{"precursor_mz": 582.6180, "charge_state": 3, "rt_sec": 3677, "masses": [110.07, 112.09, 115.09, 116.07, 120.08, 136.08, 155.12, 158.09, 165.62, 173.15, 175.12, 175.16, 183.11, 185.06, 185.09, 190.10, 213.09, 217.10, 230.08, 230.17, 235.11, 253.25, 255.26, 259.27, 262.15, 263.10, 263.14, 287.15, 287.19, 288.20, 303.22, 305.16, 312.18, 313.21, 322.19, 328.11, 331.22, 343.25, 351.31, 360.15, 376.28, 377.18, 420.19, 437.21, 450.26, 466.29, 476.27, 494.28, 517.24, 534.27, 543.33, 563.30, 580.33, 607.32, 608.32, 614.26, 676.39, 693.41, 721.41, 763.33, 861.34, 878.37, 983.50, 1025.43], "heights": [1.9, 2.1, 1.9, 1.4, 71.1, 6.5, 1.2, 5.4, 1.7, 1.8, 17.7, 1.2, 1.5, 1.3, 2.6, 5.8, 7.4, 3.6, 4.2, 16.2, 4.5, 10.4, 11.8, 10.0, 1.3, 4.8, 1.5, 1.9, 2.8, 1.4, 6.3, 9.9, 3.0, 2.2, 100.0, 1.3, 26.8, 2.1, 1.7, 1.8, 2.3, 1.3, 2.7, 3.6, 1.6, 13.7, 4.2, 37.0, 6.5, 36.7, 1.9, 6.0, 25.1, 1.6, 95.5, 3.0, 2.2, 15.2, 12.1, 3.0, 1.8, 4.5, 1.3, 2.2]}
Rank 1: (tmt)-TYNIFDNDPDFR (high, 99%)
Chemical formula: C76[13C]4H113N18[15N]O25; Calculated monoisotopic mass: 1744.8260 Da; Mass error: +3.6 ppm; Matched intensity: 86%; Bond coverage: 10 of 11; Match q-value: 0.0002; Protein match: Cupin type-1 domain-containing protein (KIW84_024656, A0A9D5BCZ9); Protein positions: 244-255; Organism: Pisum sativum
Marked peaks:
175.12	y(1)
322.19	y(2)
437.21	y(3)
534.27	y(4)
763.33	y(6)
878.37	y(7)
1025.43	y(8)
331.22	b(1)
494.28	b(2)
608.32	b(3)
721.41	b(4)
983.50	b(6)
158.09	y(1)-NH3
305.16	y(2)-NH3
420.19	y(3)-NH3
517.24	y(4)-NH3
861.34	y(7)-NH3
476.27	b(2)-H2O
303.22	a(1)
466.29	a(2)
580.33	a(3)
693.41	a(4)
185.09	DP-CO internal
213.09	DP internal
230.08	DN internal
235.11	FD-CO internal
263.10	FD internal
328.11	DPD internal
360.15	PDF internal
112.09	imm R-NH3
120.08	imm F
136.08	imm Y
230.17	cleaved tag

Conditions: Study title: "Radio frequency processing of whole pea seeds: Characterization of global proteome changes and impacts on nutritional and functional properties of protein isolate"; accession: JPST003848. Organism(s): Lathyrus oleraceus subsp. oleraceus. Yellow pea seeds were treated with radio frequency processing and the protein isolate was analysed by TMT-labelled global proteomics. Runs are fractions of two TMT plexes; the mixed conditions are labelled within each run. Experimental condition: material: seed protein isolate. Proteins were proteolysed with trypsin. Analysis was carried out on Q Exactive.